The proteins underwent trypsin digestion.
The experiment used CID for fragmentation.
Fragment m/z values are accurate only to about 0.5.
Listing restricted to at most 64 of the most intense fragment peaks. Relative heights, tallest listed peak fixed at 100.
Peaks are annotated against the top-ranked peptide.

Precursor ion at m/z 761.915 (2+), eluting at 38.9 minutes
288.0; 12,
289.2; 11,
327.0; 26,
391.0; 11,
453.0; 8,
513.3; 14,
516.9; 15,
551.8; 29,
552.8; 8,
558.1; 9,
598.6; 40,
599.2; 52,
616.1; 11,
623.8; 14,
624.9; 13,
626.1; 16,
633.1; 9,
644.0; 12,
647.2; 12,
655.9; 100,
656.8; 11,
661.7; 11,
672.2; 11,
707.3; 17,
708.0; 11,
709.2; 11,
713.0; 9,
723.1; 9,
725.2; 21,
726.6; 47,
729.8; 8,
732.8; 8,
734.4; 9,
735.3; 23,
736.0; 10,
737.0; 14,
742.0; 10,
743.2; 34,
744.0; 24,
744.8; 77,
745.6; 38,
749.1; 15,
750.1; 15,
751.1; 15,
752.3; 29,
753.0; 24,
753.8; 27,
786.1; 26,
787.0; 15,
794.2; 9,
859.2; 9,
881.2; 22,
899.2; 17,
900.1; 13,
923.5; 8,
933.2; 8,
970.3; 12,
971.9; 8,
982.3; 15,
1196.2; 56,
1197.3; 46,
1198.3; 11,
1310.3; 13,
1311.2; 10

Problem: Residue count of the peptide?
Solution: Residue count: 15.

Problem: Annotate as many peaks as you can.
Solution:
* 558.1 = y6
* 672.2 = y7 +N
* 786.1 = y8 +N
* 899.2 = y9 +I
* 970.3 = y10 +A
* 1196.2 = y12 +PE
* 599.2 = y12++
* 1310.3 = y13 +N
* 655.9 = y13++
* 327.0 = b3 +VIN
* 737.0 = b7
* 787.0 = y8 isotope
* 1197.3 = y12 isotope
* 1311.2 = y13 isotope

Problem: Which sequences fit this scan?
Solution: VINPEAINNPAAATK - very strong

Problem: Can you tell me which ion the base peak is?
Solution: m/z 655.9 is identified as y13++, representing the last 13 residues (NPEAINNPAAATK), charge 2+.

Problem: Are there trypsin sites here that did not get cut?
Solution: Missed cleavages: none.